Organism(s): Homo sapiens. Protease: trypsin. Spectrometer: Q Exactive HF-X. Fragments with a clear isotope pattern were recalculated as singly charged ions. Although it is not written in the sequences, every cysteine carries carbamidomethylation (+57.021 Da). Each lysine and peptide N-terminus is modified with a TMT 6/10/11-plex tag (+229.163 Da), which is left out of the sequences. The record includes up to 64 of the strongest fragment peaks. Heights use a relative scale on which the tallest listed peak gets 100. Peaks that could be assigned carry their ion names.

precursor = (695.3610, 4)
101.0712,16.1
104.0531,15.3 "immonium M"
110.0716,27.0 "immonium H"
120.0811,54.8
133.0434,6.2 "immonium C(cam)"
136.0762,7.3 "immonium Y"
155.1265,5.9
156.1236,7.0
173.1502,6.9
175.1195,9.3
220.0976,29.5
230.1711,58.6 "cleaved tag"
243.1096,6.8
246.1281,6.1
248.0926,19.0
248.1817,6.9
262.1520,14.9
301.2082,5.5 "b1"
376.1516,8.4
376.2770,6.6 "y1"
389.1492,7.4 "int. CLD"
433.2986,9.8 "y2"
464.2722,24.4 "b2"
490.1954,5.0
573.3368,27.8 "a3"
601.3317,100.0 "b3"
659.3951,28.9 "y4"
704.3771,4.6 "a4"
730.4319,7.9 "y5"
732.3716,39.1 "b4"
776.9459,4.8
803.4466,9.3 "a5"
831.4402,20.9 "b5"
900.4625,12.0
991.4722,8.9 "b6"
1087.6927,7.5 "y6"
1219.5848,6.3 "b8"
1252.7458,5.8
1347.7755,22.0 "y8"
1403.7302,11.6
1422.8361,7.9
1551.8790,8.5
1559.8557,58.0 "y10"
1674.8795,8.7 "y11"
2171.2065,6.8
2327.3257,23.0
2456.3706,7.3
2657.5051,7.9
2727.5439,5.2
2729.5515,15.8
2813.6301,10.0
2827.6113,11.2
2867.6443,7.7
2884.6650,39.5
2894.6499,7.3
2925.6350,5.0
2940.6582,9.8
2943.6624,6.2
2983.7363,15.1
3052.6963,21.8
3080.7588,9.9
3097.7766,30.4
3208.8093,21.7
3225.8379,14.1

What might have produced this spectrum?
AYHMVCLDPDMEKAPEGK
Posterior probability: 99%
Other possibilities: none

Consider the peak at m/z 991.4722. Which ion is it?
m/z 991.4722, ion b6, the first 6 residues (AYHMVC), charge 1+.

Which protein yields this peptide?
Chromodomain-helicase-DNA-binding protein 4 (CHD4, Q14839), residues 391 to 408.

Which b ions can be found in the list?
b1, b2, b3, b4, b5, b6 and b8.

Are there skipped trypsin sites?
Cleavage was missed after K13, for a total of 1.